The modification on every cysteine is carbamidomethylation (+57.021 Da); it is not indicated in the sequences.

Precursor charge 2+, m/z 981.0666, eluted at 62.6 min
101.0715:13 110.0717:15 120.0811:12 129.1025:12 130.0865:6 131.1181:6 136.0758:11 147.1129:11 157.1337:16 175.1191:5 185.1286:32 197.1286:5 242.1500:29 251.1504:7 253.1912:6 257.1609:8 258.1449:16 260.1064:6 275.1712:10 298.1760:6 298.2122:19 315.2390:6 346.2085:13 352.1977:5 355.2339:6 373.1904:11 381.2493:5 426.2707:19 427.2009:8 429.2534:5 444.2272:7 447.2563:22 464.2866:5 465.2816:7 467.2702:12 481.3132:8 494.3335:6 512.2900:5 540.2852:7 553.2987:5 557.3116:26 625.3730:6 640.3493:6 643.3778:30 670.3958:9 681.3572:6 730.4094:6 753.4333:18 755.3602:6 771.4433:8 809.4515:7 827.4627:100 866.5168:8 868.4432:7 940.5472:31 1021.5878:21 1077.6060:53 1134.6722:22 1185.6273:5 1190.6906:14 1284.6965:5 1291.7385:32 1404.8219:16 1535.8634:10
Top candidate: ALLQMITIHLPSPVTAQK (very strong, 99%)
Modifications: none
Elemental formula: C89H153N23O24S
Calculated mass: 1960.1180 Da
Mass error: +0.4 ppm
Intensity explained: 84%
Backbone bonds with an ion: 15 of 17
From protein: Elongation factor 2 (EEF2, P13639)
Organism: Homo sapiens
Precursor neutral mass: 1960.119 Da
Order taken from the database: A1-L2, P13-V14
Fragment matches:
101.0715 13 imm. Q
110.0717 15 imm. H
120.0811 12 none
129.1025 12 y1-H2O
130.0865 6 y1-NH3
131.1181 6 none
136.0758 11 none
147.1129 11 y1
157.1337 16 a2
175.1191 5 none
185.1286 32 b2
197.1286 5 int PV
242.1500 29 int LQ
251.1504 7 int IH
253.1912 6 none
257.1609 8 y2-H2O
258.1449 16 y2-NH3
260.1064 6 int QM
275.1712 10 y2
298.1760 6 int LPS
298.2122 19 b3
315.2390 6 none
346.2085 13 y3
352.1977 5 int TIH
355.2339 6 int LLQ
373.1904 11 int LQM
381.2493 5 none
426.2707 19 b4
427.2009 8 none
429.2534 5 none
444.2272 7 none
447.2563 22 y4
464.2866 5 none
465.2816 7 int ITIH
467.2702 12 none
481.3132 8 none
494.3335 6 none
512.2900 5 none
540.2852 7 b5-NH3
553.2987 5 int PSPVTA
557.3116 26 b5
625.3730 6 y6-H2O
640.3493 6 none
643.3778 30 y6
670.3958 9 b6
681.3572 6 none
730.4094 6 y7
753.4333 18 b7-H2O
755.3602 6 none
771.4433 8 b7
809.4515 7 y8-H2O
827.4627 100 y8
866.5168 8 b8-H2O
868.4432 7 none
940.5472 31 y9
1021.5878 21 b9
1077.6060 53 y10
1134.6722 22 b10
1185.6273 5 none
1190.6906 14 y11
1284.6965 5 none
1291.7385 32 y12
1404.8219 16 y13
1535.8634 10 y14

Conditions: The specimen is from Homo sapiens. Recorded for this sample: strain: HEK293; material: cells; method: SILAC labelling; fraction: 14. Tandem mass spectra were obtained by HCD.